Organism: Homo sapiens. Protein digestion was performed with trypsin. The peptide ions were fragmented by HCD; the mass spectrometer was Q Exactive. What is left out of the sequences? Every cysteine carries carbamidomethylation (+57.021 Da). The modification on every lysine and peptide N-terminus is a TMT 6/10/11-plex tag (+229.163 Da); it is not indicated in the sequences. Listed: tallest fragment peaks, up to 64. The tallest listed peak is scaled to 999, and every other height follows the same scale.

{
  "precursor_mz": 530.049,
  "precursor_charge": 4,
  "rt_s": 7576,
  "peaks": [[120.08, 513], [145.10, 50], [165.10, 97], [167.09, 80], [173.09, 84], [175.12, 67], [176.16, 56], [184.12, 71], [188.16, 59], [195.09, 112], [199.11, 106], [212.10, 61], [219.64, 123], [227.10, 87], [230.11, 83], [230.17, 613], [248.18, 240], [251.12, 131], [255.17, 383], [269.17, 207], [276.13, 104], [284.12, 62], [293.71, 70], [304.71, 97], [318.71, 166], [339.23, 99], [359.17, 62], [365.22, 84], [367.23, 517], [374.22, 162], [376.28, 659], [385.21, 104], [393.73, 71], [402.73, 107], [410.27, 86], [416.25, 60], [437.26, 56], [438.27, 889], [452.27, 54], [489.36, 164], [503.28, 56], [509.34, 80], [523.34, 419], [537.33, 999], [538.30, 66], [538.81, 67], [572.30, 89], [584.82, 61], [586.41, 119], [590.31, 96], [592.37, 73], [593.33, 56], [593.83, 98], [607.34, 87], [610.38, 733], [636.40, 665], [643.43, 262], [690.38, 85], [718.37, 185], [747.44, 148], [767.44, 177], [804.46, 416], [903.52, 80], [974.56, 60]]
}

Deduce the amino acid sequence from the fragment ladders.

Precursor m/z 530.049 at 4+ works out to 2116.167 Da neutral mass.

Stepping through the y ions from the C-terminus, beginning from water plus a proton (19.018):
y1 376.28: +357.26 = K(+229.16)
y2 523.34: +147.06 = F
y3 610.38: +87.04 = S
y4 747.44: +137.06 = H
y5 804.46: +57.02 = G
y6 903.52: +99.06 = V
y7 974.56: +71.04 = A
How far from the last y ion to MH+? 1142.61 = an unresolved gap

Stepping through the b ions from the N-terminus, beginning from a proton (1.007):
b1 367.23: +366.22 = H with the terminal +229.16
b2 438.27: +71.04 = A
b3 537.33: +99.06 = V
b4 636.40: +99.07 = V
b5 767.44: +131.04 = M

Across the two ladders, b 767.44 to the complement of y 974.56: 376.18 = an unresolved gap

That gives HAVVM[376.18 Da]AVGHSFK; these steps do not settle the rest.

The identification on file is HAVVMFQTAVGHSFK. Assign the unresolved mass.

376.18 = FQT (calculated 376.175)
Whole peptide: calculated 2116.166 Da, measured 2116.167.

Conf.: 99%
Assigned peaks:
m/z 120.08: imm F
m/z 145.10: int TA-CO
m/z 167.09: int GH-CO
m/z 173.09: int TA
m/z 184.12: b1^2+
m/z 195.09: int GH
m/z 212.10: int QT-H2O
m/z 219.64: b2^2+
m/z 230.11: int QT
m/z 230.17: intact tag
m/z 269.17: b3^2+
m/z 276.13: int FQ
m/z 318.71: b4^2+
m/z 339.23: a1
m/z 365.22: y4-H2O^2+
m/z 367.23: b1
m/z 374.22: y4^2+
m/z 376.28: y1
m/z 393.73: y5-H2O^2+
m/z 402.73: y5^2+
m/z 410.27: a2
m/z 438.27: b2
m/z 452.27: y6^2+
m/z 509.34: a3
m/z 523.34: y2
m/z 537.33: b3
m/z 538.30: y8^2+
m/z 538.81: y8^2+ isotope
m/z 592.37: y3-H2O
m/z 593.33: y9-H2O^2+
m/z 593.83: y9-NH3^2+
m/z 610.38: y3
m/z 636.40: b4
m/z 747.44: y4
m/z 767.44: b5
m/z 804.46: y5
m/z 903.52: y6
m/z 974.56: y7